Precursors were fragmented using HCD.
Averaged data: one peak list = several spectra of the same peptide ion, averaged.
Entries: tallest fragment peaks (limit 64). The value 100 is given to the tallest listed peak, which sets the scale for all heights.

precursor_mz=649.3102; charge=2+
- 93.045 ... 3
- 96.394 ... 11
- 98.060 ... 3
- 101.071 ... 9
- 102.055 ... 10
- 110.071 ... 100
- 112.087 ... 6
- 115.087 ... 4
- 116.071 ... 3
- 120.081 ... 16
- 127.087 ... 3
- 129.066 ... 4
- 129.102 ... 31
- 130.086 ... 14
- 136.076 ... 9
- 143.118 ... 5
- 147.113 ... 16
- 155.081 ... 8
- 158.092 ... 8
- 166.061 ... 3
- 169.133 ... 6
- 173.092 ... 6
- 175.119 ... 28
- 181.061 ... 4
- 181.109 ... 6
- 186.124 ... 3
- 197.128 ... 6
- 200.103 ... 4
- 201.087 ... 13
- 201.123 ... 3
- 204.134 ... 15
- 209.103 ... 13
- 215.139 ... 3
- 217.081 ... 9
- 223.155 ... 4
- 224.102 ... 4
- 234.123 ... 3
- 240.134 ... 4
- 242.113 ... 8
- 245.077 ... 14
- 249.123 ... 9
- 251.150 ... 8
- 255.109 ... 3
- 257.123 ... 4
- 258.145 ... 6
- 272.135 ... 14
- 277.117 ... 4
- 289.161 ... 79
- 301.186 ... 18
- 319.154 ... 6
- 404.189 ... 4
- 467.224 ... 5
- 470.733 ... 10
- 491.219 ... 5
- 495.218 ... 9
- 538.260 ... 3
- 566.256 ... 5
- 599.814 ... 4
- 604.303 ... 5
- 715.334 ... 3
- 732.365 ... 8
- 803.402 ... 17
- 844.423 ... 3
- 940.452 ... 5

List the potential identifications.
DELHAQLSN[+0.9840]NR
Confidence in the match: secure, 98%

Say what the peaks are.
H immonium (110.071), y2 (289.161), y1 (175.119), y7 (803.402), y2-NH3 (272.135), b2 (245.077), internal HA (209.103), y8^2 (470.733), E immonium (102.055), Q immonium (101.071), b4 (495.218), a2 (217.081), y1-NH3 (158.092), internal LH (251.150), y6 (732.365), internal HA-CO (181.109), R-NH3 immonium (112.087), a4 (467.224), y4 (491.219), y5 (604.303), y8 (940.452), b5 (566.256), y3 (404.189), internal LH-CO (223.155), internal AQ (200.103), y6-NH3 (715.334), internal LS (201.123), a5 (538.260)

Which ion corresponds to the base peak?
Identity of m/z 110.071: H immonium - the immonium ion of histidine.